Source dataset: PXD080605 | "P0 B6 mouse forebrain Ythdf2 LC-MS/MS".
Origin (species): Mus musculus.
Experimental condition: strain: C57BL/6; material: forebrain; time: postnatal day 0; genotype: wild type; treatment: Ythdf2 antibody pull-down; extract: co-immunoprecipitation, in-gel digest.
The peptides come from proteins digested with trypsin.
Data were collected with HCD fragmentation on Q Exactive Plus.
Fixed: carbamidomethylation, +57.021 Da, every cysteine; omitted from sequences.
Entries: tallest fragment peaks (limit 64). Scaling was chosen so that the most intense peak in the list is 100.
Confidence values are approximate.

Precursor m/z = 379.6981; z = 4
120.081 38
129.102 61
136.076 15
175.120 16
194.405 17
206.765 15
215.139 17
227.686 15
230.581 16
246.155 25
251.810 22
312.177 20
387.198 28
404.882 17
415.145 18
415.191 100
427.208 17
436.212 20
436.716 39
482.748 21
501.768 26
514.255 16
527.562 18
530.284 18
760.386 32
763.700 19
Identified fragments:
ion	m/z
y1	175.12
y2	246.16
a3	387.20
b3	415.19
y8-H2O²⁺	436.21
y8-NH3²⁺	436.72
y9²⁺	501.77
b4	514.26
y7	760.39
First choice: REEVLEEGAKEAR (prob. 90%)
Molecular formula: C62H106N20O24 | Mass error: -3.7 ppm | Bonds covered: 5 of 12 | Protein match: Microtubule-associated protein 1A (Map1a, Q9QYR6)